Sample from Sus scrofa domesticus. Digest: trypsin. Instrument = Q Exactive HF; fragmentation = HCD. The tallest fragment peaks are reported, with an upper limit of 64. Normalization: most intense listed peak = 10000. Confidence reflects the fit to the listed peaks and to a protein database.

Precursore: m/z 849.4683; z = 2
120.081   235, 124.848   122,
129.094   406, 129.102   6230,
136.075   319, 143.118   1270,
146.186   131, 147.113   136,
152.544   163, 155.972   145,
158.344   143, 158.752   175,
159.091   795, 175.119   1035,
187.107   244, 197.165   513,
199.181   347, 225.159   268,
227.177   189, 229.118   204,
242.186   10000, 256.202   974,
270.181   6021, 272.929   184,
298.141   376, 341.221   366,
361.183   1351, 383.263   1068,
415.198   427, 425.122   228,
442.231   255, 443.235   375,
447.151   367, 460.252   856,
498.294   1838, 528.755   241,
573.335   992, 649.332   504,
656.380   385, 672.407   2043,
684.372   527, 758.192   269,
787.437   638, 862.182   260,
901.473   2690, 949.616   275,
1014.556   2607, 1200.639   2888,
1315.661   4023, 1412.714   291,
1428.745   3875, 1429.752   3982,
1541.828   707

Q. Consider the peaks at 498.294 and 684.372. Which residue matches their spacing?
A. Subtraction gives 186.078, which matches the residue mass of tryptophan (W) (186.079).

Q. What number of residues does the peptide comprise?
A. Its length is 14 residues.

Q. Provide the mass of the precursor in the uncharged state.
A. The m/z less the proton mass (1.00728), all multiplied by 2, is 1696.922 Da.

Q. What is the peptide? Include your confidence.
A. [+57.0215]-VLIDWINDVLVGER
ID confidence: fairly confident, 85%
Not ruled out: something unlisted - doubtful, 15%

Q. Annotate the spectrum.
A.
129.102 → a1
159.091 → W immonium
175.119 → y1
199.181 → internal LI-CO
227.177 → internal LI
229.118 → internal ID
242.186 → a2
270.181 → b2
361.183 → y3
383.263 → b3
415.198 → internal IDW
442.231 → y8-H2O++
460.252 → y4
498.294 → b4
573.335 → y5
649.332 → y11-H2O++
656.380 → a5
672.407 → y6
684.372 → b5
787.437 → y7
901.473 → y8
1014.556 → y9
1200.639 → y10
1315.661 → y11
1428.745 → y12
1429.752 → y12 iso1
1541.828 → y13

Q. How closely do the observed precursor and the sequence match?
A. That is an error of +4.3 ppm, since the calculated m/z is 849.4647.

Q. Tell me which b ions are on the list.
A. b2, b3, b4 and b5.

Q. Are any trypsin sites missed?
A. None present.

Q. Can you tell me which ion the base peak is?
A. m/z 242.186 is assigned as a2, that is, the first 2 residues (VL), charge 1+, minus CO.